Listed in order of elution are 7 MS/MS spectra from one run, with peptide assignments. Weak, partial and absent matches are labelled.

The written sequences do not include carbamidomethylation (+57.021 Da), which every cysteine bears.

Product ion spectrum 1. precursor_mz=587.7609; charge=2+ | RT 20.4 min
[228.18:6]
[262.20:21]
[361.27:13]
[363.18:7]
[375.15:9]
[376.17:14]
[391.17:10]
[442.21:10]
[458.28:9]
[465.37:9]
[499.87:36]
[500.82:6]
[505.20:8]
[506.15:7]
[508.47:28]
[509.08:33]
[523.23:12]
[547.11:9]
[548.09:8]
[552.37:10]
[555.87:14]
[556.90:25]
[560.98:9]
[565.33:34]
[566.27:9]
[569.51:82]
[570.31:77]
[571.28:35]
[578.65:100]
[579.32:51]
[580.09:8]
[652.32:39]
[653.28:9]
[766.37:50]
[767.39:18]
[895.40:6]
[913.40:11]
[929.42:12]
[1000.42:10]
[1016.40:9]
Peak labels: b3-H2O (228.18), y2 (262.20), y3 (361.27), b4-H2O (391.17), y8++ (465.37), y9-H2O++ (499.87), b5-H2O (505.20), y9++ (509.08), b5 (523.23), y5 (565.33), y5 isotope (566.27), prec-H2O++ (578.65), y6 (652.32), y6 isotope (653.28), y7 (766.37), y7 isotope (767.39), b9-H2O (895.40), b9 (913.40), y8 (929.42), b10 (1000.42), y9 (1016.40)
Proposed sequence: GTSYNSGM[Oxidation]VSR
Confidence: high, 99%
Mods: oxidation on M8 | Calculated monoisotopic mass: 1173.5084 Da | From protein: Glutamine--fructose-6-phosphate aminotransferase [isomerizing] (glmS, Q8XEG2) | Order not shown by the fragments: G1-T2, G7-M8

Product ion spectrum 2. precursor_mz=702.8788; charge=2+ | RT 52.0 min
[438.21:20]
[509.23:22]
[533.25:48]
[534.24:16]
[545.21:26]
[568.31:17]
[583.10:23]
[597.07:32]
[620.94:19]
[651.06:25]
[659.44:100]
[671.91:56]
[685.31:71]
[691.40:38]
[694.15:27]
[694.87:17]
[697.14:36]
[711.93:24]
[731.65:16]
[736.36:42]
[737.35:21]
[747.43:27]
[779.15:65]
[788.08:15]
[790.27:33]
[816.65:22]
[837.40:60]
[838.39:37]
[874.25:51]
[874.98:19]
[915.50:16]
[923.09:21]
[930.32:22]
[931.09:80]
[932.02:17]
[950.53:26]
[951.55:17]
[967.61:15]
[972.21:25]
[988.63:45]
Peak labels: y4 or b4-NH3 (438.21), y5 (509.23), b5 (568.31), y12++ (597.07), prec-H2O++ (694.15), y8 (736.36), y8 isotope (737.35), y9 (837.40), y9 isotope (838.39), y10 (950.53), y10 isotope (951.55), b10 (967.61)
Proposed sequence: VINQLTGGLAGM[Dioxidation]AK
Confidence: low, 40%

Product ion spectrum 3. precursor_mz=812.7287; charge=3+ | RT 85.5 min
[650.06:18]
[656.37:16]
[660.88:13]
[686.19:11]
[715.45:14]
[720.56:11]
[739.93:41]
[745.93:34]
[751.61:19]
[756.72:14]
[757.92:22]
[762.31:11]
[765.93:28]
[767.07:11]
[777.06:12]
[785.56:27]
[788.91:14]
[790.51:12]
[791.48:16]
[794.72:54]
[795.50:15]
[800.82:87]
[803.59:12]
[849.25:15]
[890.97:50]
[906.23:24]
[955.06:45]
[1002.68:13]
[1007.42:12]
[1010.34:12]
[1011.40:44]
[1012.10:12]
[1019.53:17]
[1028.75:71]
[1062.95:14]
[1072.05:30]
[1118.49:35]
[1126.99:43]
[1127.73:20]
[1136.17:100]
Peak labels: b6 (656.37), b15++ (715.45), y6 (762.31), b16++ (765.93), b17-H2O++ (785.56), b17++ (794.72), y7 (849.25), y8 (906.23), y9 (1007.42), b21++ (1028.75), b22++ (1072.05), b23-H2O++ (1126.99), b23++ (1136.17)
Proposed sequence: VTTIIQGGTSSVTALTGSTEESQF and a sodium ion in place of a proton (+21.982 Da), position not fixed by the fragments
Confidence: low, 40%

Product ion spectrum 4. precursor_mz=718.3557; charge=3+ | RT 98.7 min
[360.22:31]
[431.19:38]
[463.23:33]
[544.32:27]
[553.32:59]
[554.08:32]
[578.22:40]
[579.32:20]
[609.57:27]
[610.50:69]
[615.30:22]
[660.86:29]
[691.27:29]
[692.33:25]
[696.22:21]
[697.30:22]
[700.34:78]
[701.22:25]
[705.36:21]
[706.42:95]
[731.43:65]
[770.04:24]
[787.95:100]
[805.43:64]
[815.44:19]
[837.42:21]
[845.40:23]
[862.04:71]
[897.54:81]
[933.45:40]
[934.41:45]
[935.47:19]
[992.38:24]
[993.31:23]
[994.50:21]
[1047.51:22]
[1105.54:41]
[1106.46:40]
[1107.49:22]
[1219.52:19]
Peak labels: y3 (360.22), y4 (431.19), b4 (463.23), y5 (544.32), y6 (615.30), b12-H2O++ (660.86), b13++ (705.36), b14++ (770.04), b15++ (805.43), y8 (815.44), b7 (837.42), b16++ (862.04), b17++ (897.54)
Proposed sequence: LM[Dioxidation]GEQFVTGETIAEALANAR
Confidence: very low, 35%

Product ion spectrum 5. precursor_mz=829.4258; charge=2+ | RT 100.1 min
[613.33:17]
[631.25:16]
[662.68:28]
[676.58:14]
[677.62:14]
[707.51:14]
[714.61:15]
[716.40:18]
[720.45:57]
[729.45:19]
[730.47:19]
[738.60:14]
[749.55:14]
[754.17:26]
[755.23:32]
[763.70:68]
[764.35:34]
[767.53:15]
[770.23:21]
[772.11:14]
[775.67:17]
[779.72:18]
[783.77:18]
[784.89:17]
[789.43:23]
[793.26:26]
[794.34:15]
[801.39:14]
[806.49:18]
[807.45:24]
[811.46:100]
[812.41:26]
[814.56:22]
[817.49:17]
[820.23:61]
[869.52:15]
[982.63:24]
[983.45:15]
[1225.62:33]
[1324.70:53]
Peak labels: b11++ (613.33), b13++ or y13-H2O++ (720.45), y13++ (729.45), b14++ (764.35), y7 (789.43), prec-H2O++ (820.23), b8 (869.52), b9 (982.63), b9 isotope (983.45), b11 (1225.62), b12 (1324.70)
Proposed sequence: SLGIHVFDLNEVDSL
Confidence: high, 99%
Mods: none | Calculated monoisotopic mass: 1656.8359 Da | From protein: Ribose-5-phosphate isomerase A (rpiA, P0A7Z2) | Order not shown by the fragments: S1-L2, G3-D8, N10-E11, D13-S14

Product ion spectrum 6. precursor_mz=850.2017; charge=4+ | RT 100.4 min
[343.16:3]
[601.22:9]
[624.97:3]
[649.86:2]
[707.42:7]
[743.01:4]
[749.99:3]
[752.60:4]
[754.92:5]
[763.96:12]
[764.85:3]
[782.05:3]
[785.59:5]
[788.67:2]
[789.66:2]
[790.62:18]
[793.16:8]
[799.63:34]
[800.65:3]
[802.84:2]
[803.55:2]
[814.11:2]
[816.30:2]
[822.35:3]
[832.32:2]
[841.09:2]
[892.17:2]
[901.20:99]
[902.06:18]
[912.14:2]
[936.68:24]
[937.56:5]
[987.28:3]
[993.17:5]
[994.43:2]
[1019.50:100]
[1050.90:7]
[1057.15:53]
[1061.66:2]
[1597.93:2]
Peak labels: b3 (343.16), y18+++ (601.22), y19+++ (624.97), b13++ (707.42), y15++ (752.60), b14++ (763.96), b15-H2O++ (790.62), y23+++ (793.16), b15++ (799.63), b8 (822.35), y18++ (901.20), y19++ (936.68), y20++ (993.17), y30+++ (1019.50), y31+++ (1057.15)
Proposed sequence: TQLPSGSELSLYDIAPVTPGVAVDLSHIPTAVK + a sodium ion in place of a proton (+21.982 Da) (site open)
Confidence: low, 40%

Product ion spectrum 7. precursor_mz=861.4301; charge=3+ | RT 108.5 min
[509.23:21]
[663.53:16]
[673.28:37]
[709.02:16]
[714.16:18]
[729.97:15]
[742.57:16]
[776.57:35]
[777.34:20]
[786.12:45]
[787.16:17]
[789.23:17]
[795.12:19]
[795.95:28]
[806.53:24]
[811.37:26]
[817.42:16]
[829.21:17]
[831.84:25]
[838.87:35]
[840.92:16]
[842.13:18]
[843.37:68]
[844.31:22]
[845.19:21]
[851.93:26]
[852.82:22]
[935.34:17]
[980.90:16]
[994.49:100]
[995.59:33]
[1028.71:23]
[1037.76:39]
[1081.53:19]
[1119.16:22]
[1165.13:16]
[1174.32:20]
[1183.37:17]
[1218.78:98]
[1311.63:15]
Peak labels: y4 (509.23), b6 (673.28), b13-H2O++ (742.57), b14-H2O++ (786.12), b14++ (795.12), b15++ (843.37), b17++ (980.90), y8 (994.49), y8 isotope (995.59), b18-H2O++ (1028.71), b18++ (1037.76), y9 (1081.53), b19++ (1119.16), b20-H2O++ (1174.32), b20++ (1183.37), b21++ (1218.78), y11 (1311.63)
Proposed sequence: ELNSTQPFQLLETSPQFIYQAQ
Confidence: low, 60%

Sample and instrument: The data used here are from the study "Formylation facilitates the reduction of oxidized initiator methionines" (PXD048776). The sample was sourced from Escherichia coli. The study asks how formylation or acetylation of initiator methionines affects their oxidation and their enzymatic reduction by methionine sulfoxide reductases. These two runs appear to be in vitro assays of a formylated MobB N-terminal substrate reduced by MsrA or by MsrB. Experimental condition: method: C18 nanoLC, Orbitrap Fusion Lumos, positive mode, DDA CID. Proteolysis: trypsin. Fragmentation | CID. Fragment masses are of low resolution, good to about 0.5 m/z.